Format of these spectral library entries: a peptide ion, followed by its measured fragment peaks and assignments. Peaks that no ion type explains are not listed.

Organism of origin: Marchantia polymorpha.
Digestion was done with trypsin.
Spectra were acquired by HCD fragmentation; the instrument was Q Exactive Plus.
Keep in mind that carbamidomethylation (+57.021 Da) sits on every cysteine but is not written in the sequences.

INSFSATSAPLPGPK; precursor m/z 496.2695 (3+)
{398.239, 100} [y4]
{608.375, 81} [y6]
{120.081, 26} [immonium F]
{129.102, 20} [y1-H2O]
{244.166, 18} [y2]
{766.441, 16} [y8]
{147.112, 15} [y1]
{304.691, 15} [y6^2+]
{228.134, 13} [b2]
{130.086, 10} [y1-NH3]
{297.155, 10} [b3-H2O]
{211.107, 8} [b2-NH3]
{301.185, 7} [y3]
{531.253, 6} [b5-H2O]
{200.139, 6} [a2]
{511.325, 6} [y5]
Est. probability: 99%